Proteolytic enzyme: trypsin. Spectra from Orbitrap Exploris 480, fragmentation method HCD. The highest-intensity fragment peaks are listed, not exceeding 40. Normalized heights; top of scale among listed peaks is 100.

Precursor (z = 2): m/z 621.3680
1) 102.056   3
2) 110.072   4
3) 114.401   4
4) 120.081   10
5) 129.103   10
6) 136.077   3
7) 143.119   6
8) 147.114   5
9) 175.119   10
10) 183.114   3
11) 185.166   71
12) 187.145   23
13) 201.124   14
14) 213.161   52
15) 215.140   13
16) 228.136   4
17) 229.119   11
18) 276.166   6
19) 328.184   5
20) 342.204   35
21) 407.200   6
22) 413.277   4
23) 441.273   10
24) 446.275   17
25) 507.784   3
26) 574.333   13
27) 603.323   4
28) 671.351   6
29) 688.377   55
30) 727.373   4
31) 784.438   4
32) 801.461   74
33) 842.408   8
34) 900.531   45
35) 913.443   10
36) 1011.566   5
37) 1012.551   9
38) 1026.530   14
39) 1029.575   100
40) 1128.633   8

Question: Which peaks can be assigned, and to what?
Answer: {"102.06": "imm. E", "175.12": "y1", "185.17": "a2", "187.15": "internal-LT-CO", "201.12": "internal-VE-CO", "213.16": "b2", "215.14": "internal-LT", "228.14": "internal-LN", "229.12": "internal-VE", "276.17": "y2", "342.20": "b3", "413.28": "a4", "441.27": "b4", "446.28": "y4", "574.33": "y5", "671.35": "y6-NH3", "688.38": "y6", "784.44": "y7-NH3", "801.46": "y7", "900.53": "y8", "1011.57": "y9-H2O", "1012.55": "y9-NH3", "1029.58": "y9", "1128.63": "y10"}

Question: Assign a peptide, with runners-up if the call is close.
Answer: LVEVLNQGLTR (0.99)